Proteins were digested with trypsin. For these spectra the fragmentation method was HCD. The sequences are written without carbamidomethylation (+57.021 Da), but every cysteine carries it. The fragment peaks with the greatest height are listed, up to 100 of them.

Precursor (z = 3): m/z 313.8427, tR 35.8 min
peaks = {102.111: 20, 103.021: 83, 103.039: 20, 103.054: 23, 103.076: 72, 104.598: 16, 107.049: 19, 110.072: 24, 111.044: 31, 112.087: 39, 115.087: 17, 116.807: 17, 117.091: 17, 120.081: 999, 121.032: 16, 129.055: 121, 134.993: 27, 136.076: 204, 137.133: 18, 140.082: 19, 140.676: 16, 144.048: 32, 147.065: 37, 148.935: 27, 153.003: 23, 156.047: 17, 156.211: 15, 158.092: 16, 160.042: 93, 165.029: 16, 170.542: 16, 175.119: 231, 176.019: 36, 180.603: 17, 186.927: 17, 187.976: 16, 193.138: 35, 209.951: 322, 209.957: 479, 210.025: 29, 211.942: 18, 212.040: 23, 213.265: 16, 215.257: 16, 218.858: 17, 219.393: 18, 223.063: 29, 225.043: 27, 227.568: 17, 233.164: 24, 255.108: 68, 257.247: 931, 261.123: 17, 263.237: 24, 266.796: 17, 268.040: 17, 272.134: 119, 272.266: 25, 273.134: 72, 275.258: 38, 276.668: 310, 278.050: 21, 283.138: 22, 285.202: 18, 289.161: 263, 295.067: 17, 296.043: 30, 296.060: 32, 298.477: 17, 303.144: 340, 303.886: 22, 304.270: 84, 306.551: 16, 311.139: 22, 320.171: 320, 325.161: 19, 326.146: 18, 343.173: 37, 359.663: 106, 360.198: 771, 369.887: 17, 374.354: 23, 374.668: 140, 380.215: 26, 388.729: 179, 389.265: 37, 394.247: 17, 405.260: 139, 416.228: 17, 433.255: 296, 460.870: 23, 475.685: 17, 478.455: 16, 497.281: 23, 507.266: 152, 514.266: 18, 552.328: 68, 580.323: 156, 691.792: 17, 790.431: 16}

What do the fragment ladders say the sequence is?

Given a precursor m/z of 313.8427 and a charge of 3+, the neutral mass equals 938.506 Da.

Reading the y ions from the C-terminus, with water plus a proton (19.018) as the start:
y1 175.119: +156.101 = R
y2 289.161: +114.042 = N
y3 360.198: +71.037 = A
y4 507.266: +147.068 = F
Difference between MH+ and the last y ion: 432.25 = a gap that this step does not resolve

Beginning at a proton (1.007), read the b ions from the N-terminus:
b2 320.171: +319.164 = tentatively R + Y, order unknown
b3 433.255: +113.084 = L/I
b4 580.323: +147.068 = F
From the last b ion to the whole peptide (MH+ - H2O): 341.18 = a gap that this step does not resolve

Combined: (319.164 Da)LFANR. These steps give only the mass of each gap. L stands for leucine or isoleucine, which have the same mass.

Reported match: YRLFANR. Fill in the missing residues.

The gap of 319.164 is YR, calculated 319.164.
Its calculated mass is 938.509 Da, and the precursor gives 938.506.

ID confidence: 99%
Matched peaks:
  120.081 Imm-F
  360.198 y3+
  303.144 b2-NH3+
  320.171 b2+
  433.255 b3+
  289.161 y2+
  175.119 y1+
  136.076 Imm-Y
  388.729 y6++
  580.323 b4+
  507.266 y4+
  405.260 a3+
  272.134 y2-NH3+
  552.328 a4+
  112.087 Imm-R-NH3
  343.173 y3-NH3+
  380.215 y6-NH3++
  416.228 b3-NH3+
  180.603 y3++
  158.092 y1-NH3+